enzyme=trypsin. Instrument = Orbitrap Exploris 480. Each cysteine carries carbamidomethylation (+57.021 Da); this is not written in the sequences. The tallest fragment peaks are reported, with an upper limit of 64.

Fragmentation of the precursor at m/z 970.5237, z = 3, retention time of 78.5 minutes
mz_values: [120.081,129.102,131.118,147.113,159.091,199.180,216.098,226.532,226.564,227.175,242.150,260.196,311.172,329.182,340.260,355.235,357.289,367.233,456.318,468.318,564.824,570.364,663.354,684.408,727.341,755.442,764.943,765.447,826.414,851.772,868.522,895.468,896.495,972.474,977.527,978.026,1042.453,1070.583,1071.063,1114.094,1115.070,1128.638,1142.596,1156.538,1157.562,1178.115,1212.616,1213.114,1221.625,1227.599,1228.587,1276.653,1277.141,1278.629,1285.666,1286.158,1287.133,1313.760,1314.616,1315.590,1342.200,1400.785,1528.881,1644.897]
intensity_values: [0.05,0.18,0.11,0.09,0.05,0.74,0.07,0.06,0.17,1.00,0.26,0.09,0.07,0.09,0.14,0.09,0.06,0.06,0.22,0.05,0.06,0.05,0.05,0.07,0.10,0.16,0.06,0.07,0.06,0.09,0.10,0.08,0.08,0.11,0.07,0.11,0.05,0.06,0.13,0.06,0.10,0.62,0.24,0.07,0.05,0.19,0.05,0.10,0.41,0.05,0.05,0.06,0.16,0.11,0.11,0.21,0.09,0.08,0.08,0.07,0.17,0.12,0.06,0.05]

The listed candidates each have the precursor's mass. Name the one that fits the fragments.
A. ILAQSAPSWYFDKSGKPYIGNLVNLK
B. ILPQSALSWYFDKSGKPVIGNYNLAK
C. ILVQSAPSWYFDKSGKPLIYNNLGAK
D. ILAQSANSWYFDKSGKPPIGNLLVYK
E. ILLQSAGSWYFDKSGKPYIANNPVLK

ILLQSAGSWYFDKSGKPYIANNPVLK, candidate E. Number of matched b and y ions: 6 for A, 3 for B, 3 for C, 3 for D and 24 for E.

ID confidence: very strong
Assigned peaks: y1 +K (147.113) | y2 +L (260.196) | y4 +PV (456.318) | y5 +N (570.364) | y6 +N (684.408) | y7 +A (755.442) | y8 +I (868.522) | y10 +PY (1128.638) | y10++ (564.824) | y12 +GK (1313.760) | y13 +S (1400.785) | y14 +K (1528.881) | y14++ (764.943) | y17++ +YFD (977.527) | y18++ +W (1070.583) | y19++ +S (1114.094) | y20++ +G (1142.596) | y21++ +A (1178.115) | y22++ +S (1221.625) | y23++ +Q (1285.666) | y24++ +L (1342.200) | b2 +IL (227.175) | b3 +L (340.260) | b4 +Q (468.318) | y1-H2O (129.102) | y22-H2O++ (1212.616) | y22-NH3++ (1213.114) | y23-H2O++ (1276.653) | y23-NH3++ (1277.141) | a2 (199.180) | int(QS) (216.098) | int(LQ) (242.150) | int(NPV) (311.172) | int(LQS) (329.182) | int(LLQ) (355.235) | immonium F (120.081) | immonium W (159.091) | y14++ isotope (765.447) | y17++ isotope (978.026) | y23++ isotope (1286.158)